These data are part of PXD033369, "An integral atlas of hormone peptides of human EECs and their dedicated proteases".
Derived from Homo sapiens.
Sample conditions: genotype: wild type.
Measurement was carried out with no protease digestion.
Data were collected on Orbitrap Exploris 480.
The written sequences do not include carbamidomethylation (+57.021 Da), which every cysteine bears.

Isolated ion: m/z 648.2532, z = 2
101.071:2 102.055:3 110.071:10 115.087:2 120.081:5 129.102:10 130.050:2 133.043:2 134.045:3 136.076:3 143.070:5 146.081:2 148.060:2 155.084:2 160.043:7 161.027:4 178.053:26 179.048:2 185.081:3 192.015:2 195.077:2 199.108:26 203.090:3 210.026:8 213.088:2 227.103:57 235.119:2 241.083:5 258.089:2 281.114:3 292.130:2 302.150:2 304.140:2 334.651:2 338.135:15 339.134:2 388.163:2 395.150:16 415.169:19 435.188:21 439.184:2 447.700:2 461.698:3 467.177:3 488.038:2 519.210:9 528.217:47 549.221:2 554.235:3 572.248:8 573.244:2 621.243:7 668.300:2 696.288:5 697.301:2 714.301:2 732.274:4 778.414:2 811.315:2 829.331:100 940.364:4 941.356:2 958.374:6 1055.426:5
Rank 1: (pyro)-QEPEPCHPGFD
ID confidence: confident
Calculated mass: 1294.4925 Da | Precursor mass error: -0.5 ppm | Matched intensity: 78% | Cleavages seen: 9 of 10 | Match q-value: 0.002
Ion assignments: 101.071 [imm(Q)], 102.055 [imm(E)], 110.071 [imm(H)], 120.081 [imm(F)], 133.043 [imm(C(cam))], 134.045 [y_1+], 199.108 [internal-EP-CO], 213.088 [a_2+], 227.103 [internal-EP], 235.119 [internal-HP], 241.083 [b_2+], 258.089 [internal-PC], 281.114 [y_2+], 302.150 [internal-PGF], 338.135 [b_3+], 395.150 [internal-PCH], 415.169 [y_7++], 435.188 [y_4+], 439.184 [a_4+], 467.177 [b_4+], 519.210 [y_9-H2O++], 528.217 [y_9++], 549.221 [internal-PCHPG], 554.235 [y_5-H2O+], 572.248 [y_5+], 621.243 [internal-PEPCH], 696.288 [internal-PCHPGF], 732.274 [y_6+], 811.315 [y_7-H2O+], 829.331 [y_7+], 940.364 [b_8-H2O+], 941.356 [b_8-NH3+], 958.374 [b_8+], 1055.426 [y_9+]